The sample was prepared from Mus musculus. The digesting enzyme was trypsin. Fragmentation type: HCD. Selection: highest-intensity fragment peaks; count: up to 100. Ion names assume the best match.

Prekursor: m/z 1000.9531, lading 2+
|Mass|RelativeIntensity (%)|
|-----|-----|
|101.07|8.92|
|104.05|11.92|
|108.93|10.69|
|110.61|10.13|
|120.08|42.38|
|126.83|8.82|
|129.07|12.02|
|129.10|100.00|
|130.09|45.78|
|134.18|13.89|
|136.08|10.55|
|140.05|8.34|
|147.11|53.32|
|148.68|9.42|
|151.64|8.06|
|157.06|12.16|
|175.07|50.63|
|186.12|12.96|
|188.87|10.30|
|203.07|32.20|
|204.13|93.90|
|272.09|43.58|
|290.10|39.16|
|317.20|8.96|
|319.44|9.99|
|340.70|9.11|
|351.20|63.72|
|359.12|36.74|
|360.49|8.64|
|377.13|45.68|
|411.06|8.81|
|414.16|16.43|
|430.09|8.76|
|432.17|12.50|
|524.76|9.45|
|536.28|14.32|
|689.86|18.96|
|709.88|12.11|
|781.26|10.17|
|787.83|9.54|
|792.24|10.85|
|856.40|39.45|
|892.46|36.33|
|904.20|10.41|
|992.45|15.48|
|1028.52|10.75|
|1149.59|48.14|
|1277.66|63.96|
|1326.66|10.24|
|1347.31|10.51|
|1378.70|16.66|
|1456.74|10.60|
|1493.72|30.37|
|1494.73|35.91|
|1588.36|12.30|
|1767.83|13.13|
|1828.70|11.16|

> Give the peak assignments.
ion	m/z
y1 +K	147.11
y2 +G	204.13
y3 +F	351.20
y6 +GGA	536.28
y9 +REA	892.46
y12 +GSI	1149.59
y14 +GA	1277.66
y15 +T	1378.70
y15^2+	689.86
y16 +D	1493.72
y18^2+ +SM	856.40
b2 +SS	175.07
b3 +D	290.10
b4 +S	377.13
b8	781.26
y1-H2O	129.10
y1-NH3	130.09
y2-H2O	186.12
b2-H2O	157.06
b3-H2O	272.09
b4-H2O	359.12
int(GA-CO)	101.07
int(GA)	129.07
int(SD)	203.07
Imm-M	104.05
Imm-F	120.08
y16 M+1	1494.73

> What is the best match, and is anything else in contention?
SSDSMDTGAGSIREAGGAFGK (high, 99%)

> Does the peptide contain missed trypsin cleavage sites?
After R13; 1 in total.

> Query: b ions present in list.
b2, b3, b4 and b8.